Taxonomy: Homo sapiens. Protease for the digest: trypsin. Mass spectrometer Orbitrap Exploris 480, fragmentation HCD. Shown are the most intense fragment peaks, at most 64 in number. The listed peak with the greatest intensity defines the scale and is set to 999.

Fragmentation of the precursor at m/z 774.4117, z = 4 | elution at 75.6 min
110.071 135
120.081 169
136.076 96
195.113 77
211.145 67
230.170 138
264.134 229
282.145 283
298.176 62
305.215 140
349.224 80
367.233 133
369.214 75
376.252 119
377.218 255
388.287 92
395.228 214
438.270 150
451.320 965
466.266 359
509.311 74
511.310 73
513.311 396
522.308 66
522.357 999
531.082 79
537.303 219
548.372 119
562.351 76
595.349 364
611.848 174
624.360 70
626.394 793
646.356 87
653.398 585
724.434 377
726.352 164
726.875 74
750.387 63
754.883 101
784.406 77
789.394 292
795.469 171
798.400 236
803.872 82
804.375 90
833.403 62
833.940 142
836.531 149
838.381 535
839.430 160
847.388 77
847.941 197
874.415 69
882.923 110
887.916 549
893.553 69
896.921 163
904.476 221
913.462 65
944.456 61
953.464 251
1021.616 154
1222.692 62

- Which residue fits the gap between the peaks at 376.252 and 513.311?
  Difference 137.059, in line with histidine (H) (residue mass 137.059).

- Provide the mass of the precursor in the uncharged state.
  Using (m/z − 1.00728) × 4, the mass is 3093.618 Da.

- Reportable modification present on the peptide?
  Yes. Present: a TMTpro tag on the N-terminus, phosphorylation on S10, carbamidomethylation on C11 and a TMTpro tag on K24.

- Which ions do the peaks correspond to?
  451.32 → y(1) +K[+304.2071]
522.36 → y(2) +A
653.40 → y(3) +M
724.43 → y(4) +A
795.47 → y(5) +A
595.35 → y(9) 2+
376.25 → b(1) +[+304.2071]-A
513.31 → b(2) +H
626.39 → b(3) +L
836.53 → b(5) +PL
893.55 → b(6) +G
1021.62 → b(7) +Q
511.31 → b(7) 2+
1222.69 → b(9) +SN
611.85 → b(9) 2+
803.87 → b(12) 2+ +S[+79.9663]C[+57.0215]G
847.39 → b(13) 2+ +S
896.92 → b(14) 2+ +V
953.46 → b(15) 2+ +L
438.27 → b(6)-H2O 2+
646.36 → b(10)-H3PO4 2+
754.88 → b(12)-H3PO4 2+
798.40 → b(13)-H3PO4 2+
838.38 → b(13)-H2O 2+
847.94 → b(14)-H3PO4 2+
887.92 → b(14)-H2O 2+
904.48 → b(15)-H3PO4 2+
944.46 → b(15)-H2O 2+
195.11 → PP internal
211.15 → LP internal
264.13 → PPS-H2O internal
282.15 → PPS internal
298.18 → PSL internal
369.21 → PSLA internal
395.23 → LPPS internal
466.27 → PPSLA internal
537.30 → PPSLAA internal
110.07 → H immonium
305.22 → whole tag
804.38 → b(12) 2+ M+1

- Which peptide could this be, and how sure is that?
  [+304.2071]-AHLPLGQSNS[+79.9663]C[+57.0215]GSVLPPSLAAMAK[+304.2071]
Conf.: 85%

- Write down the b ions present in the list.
  b1, b2, b3, b5, b6, b7, b9, b12, b13, b14 and b15.

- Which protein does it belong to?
  Pleckstrin homology-like domain family B member 2 (PHLDB2, Q86SQ0), residues 925 to 948.

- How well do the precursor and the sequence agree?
  The calculated value is m/z 774.4073, and the resulting error is +5.7 ppm.

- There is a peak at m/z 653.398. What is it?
  The ion at m/z 653.398 is y(3), corresponding to the last 3 residues (MAK), charge 1+.